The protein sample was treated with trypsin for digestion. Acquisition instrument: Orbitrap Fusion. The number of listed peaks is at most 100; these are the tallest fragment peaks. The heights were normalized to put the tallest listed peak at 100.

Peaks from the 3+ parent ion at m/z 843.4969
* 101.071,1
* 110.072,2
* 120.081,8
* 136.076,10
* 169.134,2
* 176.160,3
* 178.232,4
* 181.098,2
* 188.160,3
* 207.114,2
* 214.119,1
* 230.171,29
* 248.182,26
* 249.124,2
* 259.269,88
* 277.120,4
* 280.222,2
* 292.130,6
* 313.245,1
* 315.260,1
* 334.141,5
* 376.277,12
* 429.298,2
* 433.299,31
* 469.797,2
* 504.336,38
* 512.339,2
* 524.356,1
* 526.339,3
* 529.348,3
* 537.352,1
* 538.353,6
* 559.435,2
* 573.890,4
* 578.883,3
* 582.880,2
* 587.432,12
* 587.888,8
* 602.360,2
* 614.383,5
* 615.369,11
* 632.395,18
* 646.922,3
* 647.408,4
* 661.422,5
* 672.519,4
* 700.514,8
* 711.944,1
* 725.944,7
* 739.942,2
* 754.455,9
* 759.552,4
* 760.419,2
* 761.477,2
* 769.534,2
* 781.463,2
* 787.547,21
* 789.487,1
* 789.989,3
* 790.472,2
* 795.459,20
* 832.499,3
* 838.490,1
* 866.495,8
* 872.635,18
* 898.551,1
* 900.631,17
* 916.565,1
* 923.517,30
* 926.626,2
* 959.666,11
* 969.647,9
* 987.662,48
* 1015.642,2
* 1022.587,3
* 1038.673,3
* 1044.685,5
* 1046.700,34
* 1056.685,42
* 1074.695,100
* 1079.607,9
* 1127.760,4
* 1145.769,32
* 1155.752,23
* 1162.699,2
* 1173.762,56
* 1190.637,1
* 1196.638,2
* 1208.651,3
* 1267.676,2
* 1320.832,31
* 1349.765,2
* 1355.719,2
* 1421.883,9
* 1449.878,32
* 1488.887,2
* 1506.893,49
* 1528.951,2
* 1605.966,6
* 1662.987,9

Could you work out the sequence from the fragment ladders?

The precursor m/z of 843.4969 at charge 3+ translates to a neutral mass of 2527.469 Da.

y series, C-terminal residue first, counted from water plus a proton (19.018):
y1 376.277: +357.259 = K(+229.16)
y2 433.299: +57.022 = G
y3 504.336: +71.037 = A
y4 632.395: +128.059 = Q
y5 795.459: +163.064 = Y
y6 866.495: +71.036 = A
y7 923.517: +57.022 = G
y8 1022.587: +99.070 = V
y9 1079.607: +57.020 = G
y10 1208.651: +129.044 = E
y11 1355.719: +147.068 = F
Beyond the last y ion, up to the whole peptide (MH+): 1172.76 = an unread stretch

Reading the b ions from the N-terminus, with a proton (1.007) as the start:
b1 587.432: +586.425 = K(+229.16) with the terminal +229.16
b2 700.514: +113.082 = L/I
b3 787.547: +87.033 = S
b4 900.631: +113.084 = L/I
b5 987.662: +87.031 = S
b6 1074.695: +87.033 = S
b7 1173.762: +99.067 = V
b8 1320.832: +147.070 = F
b9 1449.878: +129.046 = E
b10 1506.893: +57.015 = G
b11 1605.966: +99.073 = V
b12 1662.987: +57.021 = G

The matched sequence, [TMT6plex]-K[TMT6plex]ISLSSVFEGVGAYQAGK[TMT6plex], has a theoretical mass of 2527.462 Da. The ladders do not distinguish L from I.

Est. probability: 99%
Matched peaks: 101.071 immonium Q, 120.081 immonium F, 136.076 immonium Y, 214.119 internal-GVG, 230.171 tag ion, 249.124 internal-FE-CO, 277.120 internal-FE, 292.130 internal-YQ, 334.141 internal-FEG, 376.277 y1, 433.299 y2, 504.336 y3, 559.435 a1, 587.432 b1, 614.383 y4-H2O, 615.369 y4-NH3, 632.395 y4, 672.519 a2, 700.514 b2, 759.552 a3, 769.534 b3-H2O, 787.547 b3, 795.459 y5, 866.495 y6, 872.635 a4, 900.631 b4, 923.517 y7, 959.666 a5, 969.647 b5-H2O, 987.662 b5, 1022.587 y8, 1046.700 a6, 1056.685 b6-H2O, 1074.695 b6, 1079.607 y9, 1145.769 a7, 1155.752 b7-H2O, 1173.762 b7, 1190.637 y10-H2O, 1208.651 y10, 1320.832 b8, 1355.719 y11, 1421.883 a9, 1449.878 b9, 1488.887 b10-H2O, 1506.893 b10, 1605.966 b11, 1662.987 b12